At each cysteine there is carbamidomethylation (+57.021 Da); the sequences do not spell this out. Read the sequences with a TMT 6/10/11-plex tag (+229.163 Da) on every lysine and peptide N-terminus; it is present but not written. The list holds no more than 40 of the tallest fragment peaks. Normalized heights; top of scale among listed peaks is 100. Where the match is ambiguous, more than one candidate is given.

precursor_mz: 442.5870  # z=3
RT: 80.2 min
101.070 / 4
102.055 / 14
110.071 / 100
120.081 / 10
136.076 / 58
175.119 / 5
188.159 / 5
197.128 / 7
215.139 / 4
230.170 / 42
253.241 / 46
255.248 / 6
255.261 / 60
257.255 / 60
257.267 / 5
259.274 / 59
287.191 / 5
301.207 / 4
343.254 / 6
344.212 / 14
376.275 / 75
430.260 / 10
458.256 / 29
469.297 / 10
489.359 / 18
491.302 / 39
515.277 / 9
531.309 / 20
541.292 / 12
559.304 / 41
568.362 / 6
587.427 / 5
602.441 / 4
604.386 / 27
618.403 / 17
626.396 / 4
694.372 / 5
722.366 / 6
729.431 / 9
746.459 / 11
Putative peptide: GGNTYLDK - near certain
Molecular formula: C53[13C]8H98N12[15N]2O18
Mass error: -0.1 ppm
Share of listed intensity explained: 44%
Cleavages seen: 7 of 7
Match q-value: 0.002
Source protein: VWFA domain-containing protein (MGAL_10B052808, A0A8B6CB10)
Taxon: Mytilus galloprovincialis
Observed mass: 1324.739 Da
Peak annotations: 376.275 y1 | 491.302 y2 | 604.386 y3 | 287.191 b1 | 344.212 b2 | 458.256 b3 | 559.304 b4 | 722.366 b5 | 541.292 b4-H2O | 430.260 a3 | 531.309 a4 | 694.372 a5 | 136.076 Y immonium | 230.170 cleaved tag

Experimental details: Organism(s): Mytilus galloprovincialis. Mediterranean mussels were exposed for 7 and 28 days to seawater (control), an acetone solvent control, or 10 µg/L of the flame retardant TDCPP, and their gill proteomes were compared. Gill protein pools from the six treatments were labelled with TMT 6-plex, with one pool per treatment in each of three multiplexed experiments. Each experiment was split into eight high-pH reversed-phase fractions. Protease: trypsin. Run on LTQ Orbitrap Elite.